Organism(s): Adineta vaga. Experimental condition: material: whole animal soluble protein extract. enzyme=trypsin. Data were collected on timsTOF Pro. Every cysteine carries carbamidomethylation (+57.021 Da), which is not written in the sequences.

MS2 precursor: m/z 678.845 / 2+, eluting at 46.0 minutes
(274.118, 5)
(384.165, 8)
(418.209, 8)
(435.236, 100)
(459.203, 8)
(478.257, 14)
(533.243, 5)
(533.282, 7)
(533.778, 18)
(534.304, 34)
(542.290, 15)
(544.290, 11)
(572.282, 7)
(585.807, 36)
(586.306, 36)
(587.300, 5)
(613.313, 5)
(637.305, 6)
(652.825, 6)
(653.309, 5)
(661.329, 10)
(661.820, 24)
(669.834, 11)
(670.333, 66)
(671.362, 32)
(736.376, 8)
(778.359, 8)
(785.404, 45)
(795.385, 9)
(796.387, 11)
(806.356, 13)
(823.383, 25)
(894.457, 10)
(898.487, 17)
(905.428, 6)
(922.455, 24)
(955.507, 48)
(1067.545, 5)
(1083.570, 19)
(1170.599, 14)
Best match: WSQGINHVPYR
Reliability: 99%
Also possible: none close
Modifications: none | Elemental formula: C62H89N19O16 | Calculated monoisotopic mass: 1355.6735 Da | Bond coverage: 8 of 10 | Neutral mass: 1355.675 Da | Termini: one end was not made by the enzyme
Fragment matches: {"y3": 435.236, "precursor-NH3 2+": 670.333, "y8": 955.507, "y6": 785.404, "y10 2+ isotope": 586.306, "y10 2+": 585.807, "y4": 534.304, "y5": 671.362, "b7": 823.383, "b8": 922.455, "y9": 1083.570, "y9-NH3 2+": 533.778, "y7": 898.487, "y9 2+": 542.290, "y8 2+": 478.257, "y10": 1170.599, "b7-NH3": 806.356, "a5": 544.290, "precursor-H2O 2+": 669.834, "a8": 894.457, "a7": 795.385, "b3-H2O": 384.165, "b4": 459.203, "y3-NH3": 418.209, "b5": 572.282, "b8-NH3": 905.428, "b2": 274.118}